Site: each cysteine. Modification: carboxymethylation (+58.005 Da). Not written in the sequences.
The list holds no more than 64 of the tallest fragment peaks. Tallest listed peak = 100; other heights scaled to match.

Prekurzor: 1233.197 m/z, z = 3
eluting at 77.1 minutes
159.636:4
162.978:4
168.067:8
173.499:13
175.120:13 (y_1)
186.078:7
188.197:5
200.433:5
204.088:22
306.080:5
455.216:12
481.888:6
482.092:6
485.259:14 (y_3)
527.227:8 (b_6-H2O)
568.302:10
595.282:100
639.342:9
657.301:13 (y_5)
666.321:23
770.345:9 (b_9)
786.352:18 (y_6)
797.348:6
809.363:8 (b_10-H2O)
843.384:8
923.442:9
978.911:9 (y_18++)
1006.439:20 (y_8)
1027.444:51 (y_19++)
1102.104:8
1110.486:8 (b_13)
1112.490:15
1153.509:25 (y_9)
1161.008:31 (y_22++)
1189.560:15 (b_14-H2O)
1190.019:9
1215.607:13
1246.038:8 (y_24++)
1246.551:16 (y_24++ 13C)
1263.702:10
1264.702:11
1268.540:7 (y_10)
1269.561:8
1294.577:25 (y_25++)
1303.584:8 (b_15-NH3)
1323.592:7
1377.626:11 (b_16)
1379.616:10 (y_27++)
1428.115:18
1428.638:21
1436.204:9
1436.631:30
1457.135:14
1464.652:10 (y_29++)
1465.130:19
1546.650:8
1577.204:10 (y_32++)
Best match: GSQGSQGPAGP[Oxidation]P[Oxidation]GPP[Oxidation]GP[Oxidation]PGPP[Oxidation]GPSGGGYDFGYEGDFYR
Confidence: outside chance

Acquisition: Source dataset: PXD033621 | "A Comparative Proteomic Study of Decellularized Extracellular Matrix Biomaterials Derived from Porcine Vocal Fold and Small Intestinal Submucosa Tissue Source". Material from Sus scrofa was analysed. The protease here was trypsin. Mass spectrometer: Orbitrap Fusion.